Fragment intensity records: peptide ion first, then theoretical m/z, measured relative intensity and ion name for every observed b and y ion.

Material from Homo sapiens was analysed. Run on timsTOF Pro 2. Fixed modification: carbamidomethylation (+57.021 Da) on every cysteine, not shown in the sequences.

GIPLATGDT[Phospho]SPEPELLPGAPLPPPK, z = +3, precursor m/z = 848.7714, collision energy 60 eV
244.166 46 y2
268.166 19 b3
341.218 53 y3
381.250 30 b4
437.263 49 y9^2+
438.271 100 y4
452.287 16 b5
493.805 21 y10^2+
551.355 22 y5
553.334 31 b6
610.356 17 b7
648.408 21 y6
663.395 20 y13^2+
719.445 19 y7
725.383 21 b8
776.443 20 y15^2+
776.466 8 y8
873.519 86 y9
986.603 12 y10
993.429 13 b10
996.490 18 y19^2+
1099.687 17 y11
1219.524 14 b12
1228.730 24 y12
1316.577 25 b13
1325.783 9 y13
1445.620 16 b14
1551.878 19 y15
1558.704 7 b15
1671.788 18 b16

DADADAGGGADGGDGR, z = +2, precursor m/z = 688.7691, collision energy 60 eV
187.071 36 b2
232.140 71 y2
302.098 48 b3
347.167 12 y3
373.135 19 b4
404.189 29 y4
461.210 41 y5
488.162 14 b5
559.199 26 b6
576.237 23 y6
616.221 24 b7
647.274 32 y7
704.296 23 y8
761.317 43 y9
801.301 21 b10
818.339 100 y10
889.376 48 y11
1004.403 47 y12
1075.440 19 y13
1190.467 15 y14

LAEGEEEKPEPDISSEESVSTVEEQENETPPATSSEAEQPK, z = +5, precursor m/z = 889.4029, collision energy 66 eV
244.166 37 y2
314.171 99 b3
438.209 44 y8^2+
500.235 54 b5
501.267 28 y4
524.251 30 y10^2+
556.759 34 b10^2+
572.304 58 y5
572.778 60 y11^2+
621.304 100 y12^2+
629.278 31 b6
671.828 47 y13^2+
719.341 63 b13^2+
758.320 33 b7
762.857 44 b14^2+
788.378 13 y7
793.371 28 y15^2+
806.373 45 b15^2+
870.894 42 b16^2+
875.411 35 y8
886.415 52 b8
921.921 39 y17^2+
935.415 44 b17^2+
976.458 37 y9
978.931 44 b18^2+
986.443 32 y18^2+
1047.495 47 y10
1112.511 15 b10
1144.548 26 y11
1241.601 37 y12
1324.590 6 b12
1342.649 15 y13
1437.674 40 b13
1524.706 33 b14
1585.734 40 y15
1611.738 6 b15
1698.752 40 b31^2+
1740.781 14 b16
1956.856 7 b18

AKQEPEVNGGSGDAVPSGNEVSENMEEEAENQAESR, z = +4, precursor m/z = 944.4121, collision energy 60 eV
262.151 54 y2
328.198 21 b3
391.194 31 y3
457.241 32 b4
462.231 57 y4
477.238 21 b9^2+
505.749 22 b10^2+
517.231 10 y9^2+
549.265 44 b11^2+
577.775 48 b12^2+
581.752 23 y10^2+
590.289 43 y5
635.289 100 b13^2+
670.807 41 b14^2+
683.336 25 b6
704.332 65 y6
720.342 31 b15^2+
782.404 27 b7
812.384 11 b17^2+
833.336 11 y14^2+
833.375 32 y7
896.447 4 b8
904.412 69 y8
926.387 28 y16^2+
953.469 24 b9
962.438 10 b20^2+
1010.490 22 b10
1011.972 31 b21^2+
1033.454 23 y9
1055.488 15 b22^2+
1097.522 23 b11
1162.497 35 y10
1168.483 45 y21^2+
1177.031 28 b24^2+
1218.017 23 y22^2+
1242.551 26 b25^2+
1253.535 26 y23^2+
1269.571 5 b13
1291.540 26 y11
1340.608 5 b14
1422.580 15 y12
1436.115 21 b28^2+
1439.676 33 b15
1471.633 10 b29^2+
1536.623 16 y13
1536.729 11 b16
1752.698 11 y15

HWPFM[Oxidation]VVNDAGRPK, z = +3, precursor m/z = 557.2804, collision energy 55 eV
244.166 38 y2
324.146 100 b2
457.288 21 y4
514.245 49 b8^2+
528.325 74 y5
568.267 58 b4
643.352 17 y6
715.302 73 b5
757.395 64 y7
856.464 56 y8
955.532 53 y9

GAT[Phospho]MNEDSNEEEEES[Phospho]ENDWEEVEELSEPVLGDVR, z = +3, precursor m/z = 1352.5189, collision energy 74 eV
175.119 19 y1
274.187 46 y2
389.214 20 y3
446.236 15 y4
486.261 8 y9^2+
542.803 16 y10^2+
559.320 42 y5
658.388 10 y6
721.380 16 y13^2+
755.441 100 y7
785.902 22 y14^2+
850.423 13 y15^2+
884.484 33 y8
943.463 4 y16^2+
971.516 37 y9
1000.308 10 b9
1000.976 10 y17^2+
1084.600 8 y10
1129.350 12 b10
1206.018 10 y20^2+
1213.642 15 y11
1258.393 5 b11
1342.685 9 y12
1387.436 2 b12
1441.753 8 y13
1516.478 15 b13
1570.796 4 y14
1645.521 2 b14
1699.839 4 y15
1941.562 5 b16

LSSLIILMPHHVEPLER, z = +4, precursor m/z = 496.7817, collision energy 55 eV
288.155 67 b3
304.162 29 y2
417.246 55 y3
440.238 98 y7^2+
514.298 100 y4
643.341 62 y5
742.409 77 y6
879.468 48 y7
1016.527 20 y8
1113.580 17 y9
1244.620 35 y10

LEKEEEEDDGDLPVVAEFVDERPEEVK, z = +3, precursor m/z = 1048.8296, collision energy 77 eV
375.224 54 y3
443.735 94 y7^2+
500.271 84 b4
501.249 51 y8^2+
601.319 40 y5
624.317 59 y10^2+
629.314 10 b5
724.357 59 y12^2+
758.357 70 b6
773.891 97 y13^2+
799.857 23 b14^2+
849.391 69 b15^2+
886.463 48 y7
887.399 100 b7
986.007 66 y17^2+
1001.490 10 y8
1002.426 69 b8
1100.558 33 y9
1117.453 37 b9
1194.066 86 y21^2+
1247.627 40 y10
1258.587 24 y22^2+
1289.502 10 b11
1323.109 57 y23^2+
1376.669 10 y11
1387.630 71 y24^2+
1402.586 40 b12
1447.706 51 y12
1450.154 78 b25^2+
1546.775 23 y13
1645.843 10 y14
1742.896 57 y15

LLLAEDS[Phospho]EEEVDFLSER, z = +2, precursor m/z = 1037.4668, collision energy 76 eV
175.119 23 y1
227.175 27 b2
304.162 23 y2
340.259 57 b3
391.194 100 y3
411.297 34 b4
504.278 33 y4
540.339 18 b5
651.346 99 y5
655.366 20 b6
766.373 63 y6
822.365 29 b7
865.441 70 y7
951.407 8 b8
994.484 27 y8
1080.450 20 b9
1123.527 33 y9
1209.492 22 b10
1252.569 13 y10
1308.561 20 b11
1419.568 15 y11
1423.588 15 b12
1534.594 15 y12
1570.656 15 b13
1663.637 14 y13
1734.674 19 y14
1770.772 5 b15
1847.758 7 y15

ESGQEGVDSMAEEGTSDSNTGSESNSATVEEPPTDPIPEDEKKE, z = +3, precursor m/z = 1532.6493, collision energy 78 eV
276.155 39 y2
402.162 26 b4
404.250 23 y3
531.205 18 b5
533.293 26 y4
588.226 16 b6
648.320 13 y5
687.294 19 b7
747.870 100 y13^2+
802.321 16 b8
874.415 31 y7
876.912 25 y15^2+
889.353 20 b9
976.970 32 y17^2+
1020.394 17 b10
1084.552 23 y9
1113.026 9 y20^2+
1199.579 4 y10
1300.627 17 y11
1397.679 20 y12
1444.152 33 y27^2+
1494.732 7 y13
1507.585 13 b15
1595.705 23 y30^2+
1688.737 16 y32^2+
1752.817 7 y15
1955.327 4 y37^2+

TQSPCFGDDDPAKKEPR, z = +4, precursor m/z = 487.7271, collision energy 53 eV
175.119 36 y1
230.114 33 b2
272.172 100 y2
317.146 25 b3
401.214 39 y3
413.251 20 y7^2+
470.764 42 y8^2+
529.309 42 y4
574.229 18 b5
657.404 43 y5
728.441 19 y6
825.494 68 y7
940.521 4 y8
1170.575 22 y10
1227.596 12 y11

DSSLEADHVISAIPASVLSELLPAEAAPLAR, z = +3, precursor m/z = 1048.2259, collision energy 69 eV
264.169 18 y5^2+
448.253 20 y9^2+
456.293 16 y4
504.795 25 y10^2+
527.330 15 y5
532.225 19 b5
534.254 21 b10^2+
561.338 12 y11^2+
577.770 26 b11^2+
598.367 16 y6
669.375 10 y13^2+
669.830 11 b13^2+
718.289 13 b7
718.357 16 b14^2+
727.410 17 y7
798.447 14 y8
846.926 14 b17^2+
855.348 15 b8
895.500 100 y9
903.012 11 y18^2+
903.468 25 b18^2+
954.416 12 b9
1008.584 26 y10
1067.500 10 b10
1068.047 9 b21^2+
1121.668 36 y11
1124.589 25 b22^2+
1154.532 13 b11
1225.570 3 b12
1250.710 3 y12
1337.742 18 y13
1338.654 21 b13
1450.826 5 y14
1692.844 13 b17
1805.017 13 y18
1805.928 14 b18

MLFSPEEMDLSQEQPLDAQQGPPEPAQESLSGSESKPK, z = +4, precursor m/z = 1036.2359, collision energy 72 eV
244.166 38 y2
245.132 40 b2
372.261 54 y3
392.200 32 b3
410.214 35 y8^2+
459.293 30 y4
479.232 62 b4
675.367 19 y6
705.328 31 b6
722.868 69 y14^2+
732.389 26 y7
819.421 22 y8
834.370 22 b7
835.915 42 y16^2+
884.442 43 y17^2+
912.952 56 y18^2+
932.505 38 y9
965.411 45 b8
976.982 46 y19^2+
1019.537 18 y10
1041.011 38 y20^2+
1076.529 100 y21^2+
1080.438 32 b9
1134.043 26 y22^2+
1148.579 24 y11
1193.522 42 b10
1239.111 60 y24^2+
1276.638 7 y12
1280.554 7 b11
1347.675 34 y13
1408.612 17 b12
1444.728 21 y14
1475.207 32 y28^2+
1537.655 25 b13
1665.714 7 b14
1670.823 38 y16
1762.766 39 b15
1767.876 7 y17
1824.897 15 y18
1952.956 38 y19